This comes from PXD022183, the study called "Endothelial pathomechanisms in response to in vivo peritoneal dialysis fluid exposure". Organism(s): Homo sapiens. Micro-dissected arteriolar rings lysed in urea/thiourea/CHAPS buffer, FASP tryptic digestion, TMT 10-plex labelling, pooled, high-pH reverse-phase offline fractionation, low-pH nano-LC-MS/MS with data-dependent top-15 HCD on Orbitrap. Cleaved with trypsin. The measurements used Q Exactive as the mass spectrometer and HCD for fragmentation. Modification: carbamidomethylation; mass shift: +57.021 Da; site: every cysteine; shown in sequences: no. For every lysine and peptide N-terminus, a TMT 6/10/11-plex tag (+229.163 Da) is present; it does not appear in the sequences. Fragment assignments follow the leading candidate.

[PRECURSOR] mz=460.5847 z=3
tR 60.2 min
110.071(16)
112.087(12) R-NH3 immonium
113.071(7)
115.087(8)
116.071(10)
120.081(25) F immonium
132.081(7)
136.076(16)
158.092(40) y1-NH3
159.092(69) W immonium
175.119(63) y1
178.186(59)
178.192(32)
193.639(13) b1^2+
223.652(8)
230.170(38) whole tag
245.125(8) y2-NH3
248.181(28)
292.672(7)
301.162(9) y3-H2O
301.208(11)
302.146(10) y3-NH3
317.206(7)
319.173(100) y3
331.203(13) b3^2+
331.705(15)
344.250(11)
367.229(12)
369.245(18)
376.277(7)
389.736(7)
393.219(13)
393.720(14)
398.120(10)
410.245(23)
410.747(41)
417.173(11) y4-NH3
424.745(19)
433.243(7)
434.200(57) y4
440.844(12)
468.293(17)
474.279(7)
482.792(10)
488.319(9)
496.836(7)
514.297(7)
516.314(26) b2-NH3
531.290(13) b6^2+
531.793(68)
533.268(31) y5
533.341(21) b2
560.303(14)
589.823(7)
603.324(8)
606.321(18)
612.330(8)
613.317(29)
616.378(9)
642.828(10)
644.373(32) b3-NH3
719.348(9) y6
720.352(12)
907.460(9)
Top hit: RFQWVDGSR (confident, 99%)
Chemical formula: C59[13C]4H95N18[15N]O16 | Calculated monoisotopic mass: 1378.7309 Da | Mass error: +1.0 ppm | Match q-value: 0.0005 | Organism: Homo sapiens